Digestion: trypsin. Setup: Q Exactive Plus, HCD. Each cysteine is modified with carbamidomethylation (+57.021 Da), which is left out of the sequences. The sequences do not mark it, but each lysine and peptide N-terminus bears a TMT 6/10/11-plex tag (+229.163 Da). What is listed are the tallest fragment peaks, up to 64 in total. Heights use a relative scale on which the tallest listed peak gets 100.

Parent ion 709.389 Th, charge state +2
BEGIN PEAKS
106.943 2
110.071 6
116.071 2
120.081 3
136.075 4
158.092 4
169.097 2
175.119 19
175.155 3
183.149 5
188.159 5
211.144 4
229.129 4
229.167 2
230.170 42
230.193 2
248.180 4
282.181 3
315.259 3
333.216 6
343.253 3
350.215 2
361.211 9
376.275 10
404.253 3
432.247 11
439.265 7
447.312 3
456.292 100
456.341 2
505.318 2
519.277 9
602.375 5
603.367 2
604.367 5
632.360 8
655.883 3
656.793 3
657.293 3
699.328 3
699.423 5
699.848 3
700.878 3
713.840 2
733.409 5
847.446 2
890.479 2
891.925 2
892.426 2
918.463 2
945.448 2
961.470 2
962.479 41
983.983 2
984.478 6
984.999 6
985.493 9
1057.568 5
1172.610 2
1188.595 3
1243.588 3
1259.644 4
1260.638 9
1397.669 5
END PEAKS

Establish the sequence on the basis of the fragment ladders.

The precursor ion at m/z 709.389 carries charge 2+, so its neutral mass is 1416.763 Da.

y-ion series, C-terminus onward, starting at 19.018 (water plus a proton):
y1 175.119: +156.101 = R
y? 456.292: +281.173 = a gap, left open
y? 1057.568: +601.276 = a gap, left open
Beyond the last y ion, up to the whole peptide (MH+): 360.20 = M with the terminal +229.16

b ions in order from the N-terminus, measured from a proton (1.007):
b1 361.211: +360.204 = M with the terminal +229.16
b2 432.247: +71.036 = A
b3 519.277: +87.030 = S
b4 632.360: +113.083 = L/I
b5 733.409: +101.049 = T
b6 847.446: +114.037 = N
b7 962.479: +115.033 = D
b9 1172.610: +210.131 = maybe L/I + P; order not shown
Remaining mass between the last b ion and MH+ - H2O: 227.15 = maybe A + R; order not shown

The complement of y 175.119 lies 71.05 from b 1172.610: A

Sequence with mass gaps: MASLTND[210.131]AR. L is written for L/I.

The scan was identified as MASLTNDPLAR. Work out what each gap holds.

PL accounts for the 210.131 gap (calc. 210.137).
Total: 1416.760 Da calculated, 1416.763 Da from the precursor.

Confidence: 99%
Identified fragments: 175.119 [y1] | 456.292 [y4] | 1057.568 [y10] | 361.211 [b1] | 432.247 [b2] | 519.277 [b3] | 632.360 [b4] | 733.409 [b5] | 847.446 [b6] | 962.479 [b7] | 1172.610 [b9] | 158.092 [y1-NH3] | 229.129 [y2-NH3] | 439.265 [y4-NH3] | 945.448 [b7-NH3] | 333.216 [a1] | 404.253 [a2] | 604.367 [a4] | 700.878 [precursor-NH3 2+] | 183.149 [internal PL-CO] | 211.144 [internal PL] | 282.181 [internal PLA] | 230.170 [whole tag]